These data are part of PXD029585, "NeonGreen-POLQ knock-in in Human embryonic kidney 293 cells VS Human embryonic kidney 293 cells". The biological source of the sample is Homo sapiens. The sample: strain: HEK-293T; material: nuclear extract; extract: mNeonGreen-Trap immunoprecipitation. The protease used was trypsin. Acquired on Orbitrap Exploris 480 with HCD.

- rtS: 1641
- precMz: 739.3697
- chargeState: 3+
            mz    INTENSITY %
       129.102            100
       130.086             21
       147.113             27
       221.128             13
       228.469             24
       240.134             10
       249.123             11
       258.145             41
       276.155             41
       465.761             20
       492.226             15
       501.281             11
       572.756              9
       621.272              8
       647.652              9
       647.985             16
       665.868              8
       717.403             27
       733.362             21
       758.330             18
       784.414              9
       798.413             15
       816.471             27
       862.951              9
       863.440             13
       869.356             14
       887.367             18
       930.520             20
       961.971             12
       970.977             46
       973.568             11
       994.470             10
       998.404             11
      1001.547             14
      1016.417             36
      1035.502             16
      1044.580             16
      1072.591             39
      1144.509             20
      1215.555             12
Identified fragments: y1-H2O = 129.102 | y1-NH3 = 130.086 | y1 = 147.113 | a2 = 221.128 | b2 = 249.123 | y2-H2O = 258.145 | y2 = 276.155 | b9^2 = 465.761 | y4 = 492.226 | b10^2 = 501.281 | y9^2 = 572.756 | y5 = 621.272 | b7 = 717.403 | prec-H2O^3 = 733.362 | y6 = 758.330 | b15^2 = 798.413 | b8 = 816.471 | y7-H2O = 869.356 | y7 = 887.367 | b9 = 930.520 | b18-H2O^2 = 961.971 | b18^2 = 970.977 | y8-H2O = 998.404 | b10 = 1001.547 | y8 = 1016.417 | b19^2 = 1035.502 | b11 = 1072.591 | y9 = 1144.509 | y10 = 1215.555
Sequence: TFVRGGVVNAAKEEHETDEK
P(correct): 99%
Runners-up: -
PTMs: none
Chemical formula: C94H150N28O34
Precursor mass error: +0.2 ppm
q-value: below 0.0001
Neutral mass: 2215.087 Da
Order not shown by the fragments: T1-F2, V3-V7, T17-D18